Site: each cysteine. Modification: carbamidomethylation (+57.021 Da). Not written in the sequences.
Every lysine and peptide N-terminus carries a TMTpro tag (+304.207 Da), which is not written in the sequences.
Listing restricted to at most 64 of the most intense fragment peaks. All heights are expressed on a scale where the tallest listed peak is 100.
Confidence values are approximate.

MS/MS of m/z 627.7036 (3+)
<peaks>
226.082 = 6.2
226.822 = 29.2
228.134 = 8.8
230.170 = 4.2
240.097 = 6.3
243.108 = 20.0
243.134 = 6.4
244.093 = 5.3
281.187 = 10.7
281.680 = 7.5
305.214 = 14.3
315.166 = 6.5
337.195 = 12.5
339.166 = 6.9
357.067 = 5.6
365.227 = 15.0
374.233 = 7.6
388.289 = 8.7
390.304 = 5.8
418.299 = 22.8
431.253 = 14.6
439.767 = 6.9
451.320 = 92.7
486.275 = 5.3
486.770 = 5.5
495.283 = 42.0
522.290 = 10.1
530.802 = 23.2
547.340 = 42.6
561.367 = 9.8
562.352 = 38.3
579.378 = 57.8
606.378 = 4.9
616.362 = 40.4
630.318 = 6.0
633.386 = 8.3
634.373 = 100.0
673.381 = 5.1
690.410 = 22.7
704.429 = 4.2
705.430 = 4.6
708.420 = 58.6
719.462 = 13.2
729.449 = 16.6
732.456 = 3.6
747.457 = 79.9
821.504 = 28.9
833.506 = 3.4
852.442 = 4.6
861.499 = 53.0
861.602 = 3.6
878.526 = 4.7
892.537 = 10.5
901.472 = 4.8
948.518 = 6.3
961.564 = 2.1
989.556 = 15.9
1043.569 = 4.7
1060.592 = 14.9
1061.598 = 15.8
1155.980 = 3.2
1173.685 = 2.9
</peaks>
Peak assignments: {"int LN": 228.134, "int NQ": 243.108, "int LE": 243.134, "y2-NH3²⁺": 281.680, "intact tag": 305.214, "int SLN": 315.166, "a1": 390.304, "b1": 418.299, "y1": 451.320, "b2": 547.340, "y2-H2O": 561.367, "y2-NH3": 562.352, "y2": 579.378, "a3": 606.378, "b3-H2O": 616.362, "b3": 634.373, "y3-H2O": 690.410, "y3": 708.420, "a4": 719.462, "b4-H2O": 729.449, "b4": 747.457, "y4": 821.504, "a5": 833.506, "b5": 861.499, "y5": 892.537, "a6": 961.564, "b6": 989.556, "b7-NH3": 1043.569, "b7": 1060.592, "b7 M+1": 1061.598, "b8": 1173.685}
Peptide candidates:
1. LESLNQALEQK: 99%
Modified residues: only the fixed ones
Monoisotopic mass: 1880.0864 Da
Precursor error: +1.4 ppm
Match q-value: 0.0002
Taxon: Bdellovibrio bacteriovorus
Order not fixed by the main ion series: none

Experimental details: organism=Bdellovibrio bacteriovorus HD100. Sample conditions: strain: HD100 and K-12 MG1655; material: cell pellet; genotype: wild type; medium: Ca/HEPES buffer. The proteins underwent trypsin digestion. Instrument = Orbitrap Fusion Lumos.